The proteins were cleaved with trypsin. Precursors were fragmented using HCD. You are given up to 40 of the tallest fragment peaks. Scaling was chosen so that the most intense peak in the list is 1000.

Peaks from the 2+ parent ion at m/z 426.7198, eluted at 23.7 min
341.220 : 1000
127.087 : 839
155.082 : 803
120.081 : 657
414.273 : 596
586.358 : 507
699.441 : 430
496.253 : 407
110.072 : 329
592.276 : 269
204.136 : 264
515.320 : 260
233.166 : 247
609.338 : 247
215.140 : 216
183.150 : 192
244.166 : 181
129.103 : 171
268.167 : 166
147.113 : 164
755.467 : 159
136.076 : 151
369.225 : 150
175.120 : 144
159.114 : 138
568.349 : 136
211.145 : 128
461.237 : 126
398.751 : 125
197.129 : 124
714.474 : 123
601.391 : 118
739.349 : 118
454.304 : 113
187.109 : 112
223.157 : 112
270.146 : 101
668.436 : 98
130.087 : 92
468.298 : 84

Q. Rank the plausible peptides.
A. LFMAQDK (0.98)

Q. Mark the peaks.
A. imm F 120.081 | y1-H2O 129.103 | y1-NH3 130.087 | y1 147.113 | a2 233.166 | y4 461.237 | y5 592.276 | y6 739.349
Probable co-eluting peptide: GPLATPIGK, charge 2, m/z 427.26; its peaks: b2 155.082 | y2 204.136 | b3 268.167 | y4 414.273 | y5 515.320 | y6 586.358 | y7 699.441